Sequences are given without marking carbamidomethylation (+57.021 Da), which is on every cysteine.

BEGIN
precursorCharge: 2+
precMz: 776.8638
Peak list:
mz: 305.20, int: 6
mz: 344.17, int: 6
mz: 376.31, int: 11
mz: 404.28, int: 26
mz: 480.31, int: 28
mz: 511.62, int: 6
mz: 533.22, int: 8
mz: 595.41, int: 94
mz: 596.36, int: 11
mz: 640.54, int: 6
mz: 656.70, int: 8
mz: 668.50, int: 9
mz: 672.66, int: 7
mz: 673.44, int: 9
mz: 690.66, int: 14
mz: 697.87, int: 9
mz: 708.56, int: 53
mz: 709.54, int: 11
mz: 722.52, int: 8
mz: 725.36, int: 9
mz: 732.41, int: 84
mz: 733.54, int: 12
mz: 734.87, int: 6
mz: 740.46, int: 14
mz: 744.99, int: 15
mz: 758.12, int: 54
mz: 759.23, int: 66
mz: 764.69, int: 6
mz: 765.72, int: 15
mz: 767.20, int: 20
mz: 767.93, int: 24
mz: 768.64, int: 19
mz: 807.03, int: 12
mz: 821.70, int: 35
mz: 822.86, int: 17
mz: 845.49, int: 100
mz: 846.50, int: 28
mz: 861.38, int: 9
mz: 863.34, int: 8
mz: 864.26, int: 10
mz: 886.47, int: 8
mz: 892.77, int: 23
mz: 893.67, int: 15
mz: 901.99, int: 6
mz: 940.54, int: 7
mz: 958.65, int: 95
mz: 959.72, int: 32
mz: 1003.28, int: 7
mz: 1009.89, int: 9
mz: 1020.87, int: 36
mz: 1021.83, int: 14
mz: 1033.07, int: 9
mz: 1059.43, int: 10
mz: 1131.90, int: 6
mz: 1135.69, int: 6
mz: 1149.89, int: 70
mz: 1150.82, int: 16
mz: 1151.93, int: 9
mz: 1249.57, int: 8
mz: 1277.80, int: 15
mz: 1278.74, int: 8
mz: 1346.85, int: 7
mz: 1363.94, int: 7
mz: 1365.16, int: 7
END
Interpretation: [Acetyl]-M[Oxidation]DVEQALLDGFEK - 0.99
Precursor mass error: +0.2 ppm
Neutral mass: 1551.713 Da
Order taken from the database: G10-F11, E12-K13
Peak annotations: 305.20 = b2; 376.31 = a3; 404.28 = b3; 480.31 = y4; 533.22 = b4; 595.41 = y5; 596.36 = y5+i; 708.56 = y6; 709.54 = y6+i; 732.41 = b6; 733.54 = b6+i; 767.93 = precursor-H2O²⁺; 821.70 = y7; 822.86 = y7+i; 845.49 = b7; 846.50 = b7+i; 892.77 = y8; 893.67 = y8+i; 940.54 = b8-H2O; 958.65 = b8; 959.72 = b8+i; 1020.87 = y9; 1021.83 = y9+i; 1131.90 = y10-H2O; 1149.89 = y10; 1150.82 = y10+i; 1277.80 = b11; 1278.74 = b11+i; 1346.85 = y12-NH3; 1363.94 = y12

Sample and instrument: The sample originates from Selaginella moellendorffii. The sample: run type: fraction series; material: green tissue; extract: native protein extract, size exclusion chromatography; fraction: SEC fraction 33. Digestion enzyme: trypsin. Data acquired on Orbitrap Fusion Lumos. Fragment masses are of low resolution, good to about 0.5 m/z.